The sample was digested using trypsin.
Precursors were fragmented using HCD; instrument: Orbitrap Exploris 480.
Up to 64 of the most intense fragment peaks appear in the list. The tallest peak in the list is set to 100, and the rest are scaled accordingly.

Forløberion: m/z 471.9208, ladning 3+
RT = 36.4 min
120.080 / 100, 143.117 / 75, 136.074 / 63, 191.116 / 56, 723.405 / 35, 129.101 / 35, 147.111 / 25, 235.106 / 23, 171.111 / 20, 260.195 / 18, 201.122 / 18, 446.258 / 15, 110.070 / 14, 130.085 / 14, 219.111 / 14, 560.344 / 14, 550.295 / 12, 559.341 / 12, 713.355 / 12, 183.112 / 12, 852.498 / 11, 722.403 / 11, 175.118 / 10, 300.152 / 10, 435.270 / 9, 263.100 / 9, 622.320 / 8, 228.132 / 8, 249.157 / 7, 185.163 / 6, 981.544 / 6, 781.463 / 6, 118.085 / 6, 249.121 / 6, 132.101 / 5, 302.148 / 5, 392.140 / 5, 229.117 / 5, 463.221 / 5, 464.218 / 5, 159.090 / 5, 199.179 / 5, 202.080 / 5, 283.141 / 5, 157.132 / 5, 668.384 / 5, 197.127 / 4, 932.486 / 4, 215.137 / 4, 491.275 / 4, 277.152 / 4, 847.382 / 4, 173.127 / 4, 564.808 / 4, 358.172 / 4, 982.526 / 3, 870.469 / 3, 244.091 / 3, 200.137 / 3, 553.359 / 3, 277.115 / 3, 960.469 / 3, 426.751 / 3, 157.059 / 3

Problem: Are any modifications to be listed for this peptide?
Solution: Modifications to report: none.

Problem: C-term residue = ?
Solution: Lysine (K).

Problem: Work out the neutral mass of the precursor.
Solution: Neutral mass: 1412.741 Da; formula: (m/z − 1.00728) × 3.

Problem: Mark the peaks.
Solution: 147.111 (y1), 553.359 (y4), 668.384 (y5), 781.463 (y6), 852.498 (y7), 426.751 (y7^2), 981.544 (y8), 491.275 (y8^2), 564.808 (y9^2), 622.320 (y10^2), 171.111 (b2), 129.101 (y1-18), 130.085 (y1-17), 143.117 (a2), 300.152 (internal ALD), 392.140 (internal DFE), 110.070 (imm(H)), 120.080 (imm(F))

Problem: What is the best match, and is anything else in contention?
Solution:
#1 GLDFEALDRIHK 0.98

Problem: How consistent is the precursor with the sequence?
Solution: We calculate m/z 471.9210, so the error is -0.5 ppm.

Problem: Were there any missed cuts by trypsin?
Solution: Yes, 1; the enzyme did not cut after R9.